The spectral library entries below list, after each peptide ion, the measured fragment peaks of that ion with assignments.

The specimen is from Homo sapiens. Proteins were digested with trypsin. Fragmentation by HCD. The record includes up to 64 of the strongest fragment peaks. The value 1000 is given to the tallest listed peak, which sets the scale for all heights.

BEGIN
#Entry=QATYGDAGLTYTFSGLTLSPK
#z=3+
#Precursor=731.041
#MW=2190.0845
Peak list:
120.082:160 <immonium F>
136.077:1000 <immonium Y>
155.082:81
156.381:66
167.589:84
183.150:132
204.297:74
206.257:85
228.281:79
237.125:207
244.167:425 <y2>
284.012:151
295.013:349
305.754:106
305.993:407
313.028:227
331.199:555 <y3>
392.968:96
480.729:177
545.330:123 <y5>
553.273:217
573.957:117
575.275:122
636.267:171 <b6>
638.279:208
681.421:503
715.445:211 <y7>
737.338:170
764.323:190 <b8>
802.474:544 <y8>
824.383:417
829.380:751
895.418:590
949.542:915 <y9>
960.448:214 <b10-H2O>
978.450:133 <b10>
1050.590:650 <y10>
1070.471:662
1105.552:156
1213.672:302
END
Estimated confidence: 0.99